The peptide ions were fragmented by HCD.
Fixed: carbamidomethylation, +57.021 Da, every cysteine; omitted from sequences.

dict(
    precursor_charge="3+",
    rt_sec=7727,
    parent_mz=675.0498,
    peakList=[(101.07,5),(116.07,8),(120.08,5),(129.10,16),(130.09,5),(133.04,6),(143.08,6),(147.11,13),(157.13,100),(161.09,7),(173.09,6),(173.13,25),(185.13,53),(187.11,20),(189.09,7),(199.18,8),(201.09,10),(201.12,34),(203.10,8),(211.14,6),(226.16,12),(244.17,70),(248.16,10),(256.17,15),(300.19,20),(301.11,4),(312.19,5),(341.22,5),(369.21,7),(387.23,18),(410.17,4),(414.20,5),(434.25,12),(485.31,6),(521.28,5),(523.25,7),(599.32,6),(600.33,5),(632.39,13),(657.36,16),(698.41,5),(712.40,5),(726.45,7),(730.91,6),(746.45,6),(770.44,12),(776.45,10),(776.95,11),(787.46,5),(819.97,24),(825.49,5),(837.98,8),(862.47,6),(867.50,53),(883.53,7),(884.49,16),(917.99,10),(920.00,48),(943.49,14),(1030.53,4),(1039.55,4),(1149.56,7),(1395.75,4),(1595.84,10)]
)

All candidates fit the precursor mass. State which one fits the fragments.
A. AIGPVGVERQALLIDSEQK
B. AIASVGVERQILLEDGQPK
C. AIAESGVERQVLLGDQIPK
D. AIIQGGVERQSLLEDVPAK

Option C: AIAESGVERQVLLGDQIPK. b and y ion matches: 3 for A, 6 for B, 15 for C and 3 for D.

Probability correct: 99%
Interpreted peaks: immonium Q = 101.07, y1-18 = 129.10, y1-17 = 130.09, y1 = 147.11, a2 = 157.13, internal AE-28 = 173.09, b2 = 185.13, internal AE = 201.09, internal IP = 211.14, y2-18 = 226.16, y2 = 244.17, b3 = 256.17, internal GDQ = 301.11, internal QVL = 341.22, internal LGDQ = 414.20, y4 = 485.31, b10^2 = 521.28, y6 = 657.36, y12^2 = 698.41, b14^2 = 712.40, y7 = 770.44, y14^2 = 776.45, y14^2 13C = 776.95, y15^2 = 819.97, y8 = 883.53, y16^2 = 884.49, y17^2 = 920.00